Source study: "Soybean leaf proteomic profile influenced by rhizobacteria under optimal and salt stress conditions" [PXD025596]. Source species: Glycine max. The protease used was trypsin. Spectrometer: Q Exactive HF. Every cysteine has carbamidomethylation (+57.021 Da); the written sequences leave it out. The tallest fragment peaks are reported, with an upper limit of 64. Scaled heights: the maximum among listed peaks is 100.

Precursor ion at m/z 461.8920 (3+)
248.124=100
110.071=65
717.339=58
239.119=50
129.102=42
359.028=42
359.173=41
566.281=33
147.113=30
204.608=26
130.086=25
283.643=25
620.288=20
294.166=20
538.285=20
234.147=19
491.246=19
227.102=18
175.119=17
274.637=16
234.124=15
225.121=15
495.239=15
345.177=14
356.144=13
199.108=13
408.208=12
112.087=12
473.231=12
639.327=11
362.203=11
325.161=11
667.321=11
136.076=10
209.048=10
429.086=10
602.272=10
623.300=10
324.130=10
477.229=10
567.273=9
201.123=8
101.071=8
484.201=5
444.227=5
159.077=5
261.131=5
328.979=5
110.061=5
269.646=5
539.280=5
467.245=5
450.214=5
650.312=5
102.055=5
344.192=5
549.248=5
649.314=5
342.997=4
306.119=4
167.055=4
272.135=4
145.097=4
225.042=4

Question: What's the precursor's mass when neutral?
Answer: Neutral mass: 1382.654 Da; formula: (m/z − 1.00728) × 3.

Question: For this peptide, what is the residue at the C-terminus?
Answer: Lysine, i.e. K.

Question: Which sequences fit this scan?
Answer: RHNSATPEEQSK [0.99]

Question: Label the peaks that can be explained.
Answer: 101.071 -> imm(Q); 102.055 -> imm(E); 110.071 -> imm(H); 112.087 -> imm(R-NH3); 129.102 -> y1-H2O; 130.086 -> y1-NH3; 147.113 -> y1; 159.077 -> SA internal; 199.108 -> TP internal; 204.608 -> b3++; 227.102 -> PE internal; 234.147 -> y2; 239.119 -> b4-H2O++; 248.124 -> b4++; 274.637 -> b5-H2O++; 283.643 -> b5++; 294.166 -> b2; 325.161 -> b6-H2O++; 344.192 -> y3-H2O; 345.177 -> y3-NH3; 356.144 -> PEE internal; 359.173 -> y6++; 362.203 -> y3; 408.208 -> b3; 467.245 -> a4; 473.231 -> y4-H2O; 477.229 -> b4-H2O; 484.201 -> PEEQ internal; 491.246 -> y4; 495.239 -> b4; 538.285 -> a5; 549.248 -> b5-NH3; 566.281 -> b5; 602.272 -> y5-H2O; 620.288 -> y5; 639.327 -> a6; 649.314 -> b6-H2O; 667.321 -> b6; 717.339 -> y6

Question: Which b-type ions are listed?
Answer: b2, b3, b4, b5 and b6.

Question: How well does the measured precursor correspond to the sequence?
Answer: Theory gives m/z 461.8919; the error is then +0.2 ppm.

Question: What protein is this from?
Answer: Glycine cleavage system P protein (LOC100819714, I1M923), residues 102 to 113; number of other genes with the same peptide: 1.

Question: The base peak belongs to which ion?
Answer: The peak at m/z 248.124 is assigned to b4++, which represents the first 4 residues (RHNS), charge 2+.